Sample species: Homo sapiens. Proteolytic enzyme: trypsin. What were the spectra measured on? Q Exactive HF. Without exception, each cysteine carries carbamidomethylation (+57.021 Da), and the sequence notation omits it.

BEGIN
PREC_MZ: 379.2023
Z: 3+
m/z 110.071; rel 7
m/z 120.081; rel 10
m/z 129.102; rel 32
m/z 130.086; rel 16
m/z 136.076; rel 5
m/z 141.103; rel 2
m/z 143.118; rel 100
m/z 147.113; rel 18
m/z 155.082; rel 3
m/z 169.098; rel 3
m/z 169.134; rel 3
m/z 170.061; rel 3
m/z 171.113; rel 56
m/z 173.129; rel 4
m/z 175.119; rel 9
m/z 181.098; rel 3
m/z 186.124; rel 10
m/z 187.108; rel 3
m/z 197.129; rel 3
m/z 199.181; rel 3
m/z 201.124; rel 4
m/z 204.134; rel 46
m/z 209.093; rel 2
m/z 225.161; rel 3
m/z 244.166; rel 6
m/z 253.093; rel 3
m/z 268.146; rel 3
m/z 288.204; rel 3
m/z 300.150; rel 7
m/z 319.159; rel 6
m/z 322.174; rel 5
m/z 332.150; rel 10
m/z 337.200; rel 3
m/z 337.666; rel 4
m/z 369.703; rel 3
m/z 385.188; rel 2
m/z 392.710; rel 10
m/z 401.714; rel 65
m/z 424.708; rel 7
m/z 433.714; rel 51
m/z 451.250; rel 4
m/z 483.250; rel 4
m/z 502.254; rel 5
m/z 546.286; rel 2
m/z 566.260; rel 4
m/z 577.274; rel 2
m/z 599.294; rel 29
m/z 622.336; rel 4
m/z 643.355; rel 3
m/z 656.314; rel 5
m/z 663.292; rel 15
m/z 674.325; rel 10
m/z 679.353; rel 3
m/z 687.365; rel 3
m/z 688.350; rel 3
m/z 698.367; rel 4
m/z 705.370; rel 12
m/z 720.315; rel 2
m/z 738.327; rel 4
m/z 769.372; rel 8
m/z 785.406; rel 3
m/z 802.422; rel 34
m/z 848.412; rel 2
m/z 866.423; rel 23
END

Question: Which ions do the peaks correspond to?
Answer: y1 147.11, y2 204.13, y3 319.16, y5 622.34, y6 769.37, y6(2+) 385.19, y7 866.42, y7(2+) 433.71, y8(2+) 483.25, b2 171.11, y1-H2O 129.10, y1-NH3 130.09, y2-H2O 186.12, y2-NH3 187.11, y6-CH4SO 705.37, y7-CH4SO 802.42, y7-CH4SO(2+) 401.71, y8-CH4SO(2+) 451.25, a2 143.12, VP-CO internal 169.13, VP internal 197.13, PM(ox)RFN(deam) internal 663.29, PM(ox)RFN(deam)G internal 720.32, Imm-F 120.08

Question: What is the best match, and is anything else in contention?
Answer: VAVPM(ox)RFN(deam)GK - 99%